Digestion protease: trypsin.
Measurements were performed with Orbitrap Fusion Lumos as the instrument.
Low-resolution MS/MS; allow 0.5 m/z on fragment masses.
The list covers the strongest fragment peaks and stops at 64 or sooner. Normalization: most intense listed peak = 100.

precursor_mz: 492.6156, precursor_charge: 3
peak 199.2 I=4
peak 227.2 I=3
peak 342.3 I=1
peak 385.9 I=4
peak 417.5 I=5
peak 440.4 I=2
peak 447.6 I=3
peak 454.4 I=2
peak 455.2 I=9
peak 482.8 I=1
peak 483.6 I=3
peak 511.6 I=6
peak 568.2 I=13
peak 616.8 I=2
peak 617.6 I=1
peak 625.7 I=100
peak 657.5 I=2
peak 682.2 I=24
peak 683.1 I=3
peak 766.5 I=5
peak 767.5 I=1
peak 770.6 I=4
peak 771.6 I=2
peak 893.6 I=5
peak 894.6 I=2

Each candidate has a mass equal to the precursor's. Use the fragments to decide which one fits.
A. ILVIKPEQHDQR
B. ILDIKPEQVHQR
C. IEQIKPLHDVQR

Candidate B, ILDIKPEQVHQR. A count of matched b and y ions gives 6 for A, 10 for B and 3 for C.

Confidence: very high
Peak assignments:
- 440.4: y3
- 893.6: y7
- 447.6: y7²⁺
- 511.6: y8²⁺
- 568.2: y9²⁺
- 625.7: y10²⁺
- 417.5: y10³⁺
- 682.2: y11²⁺
- 227.2: b2
- 342.3: b3
- 199.2: a2
- 455.2: b4 or y11³⁺
- 894.6: y7 13C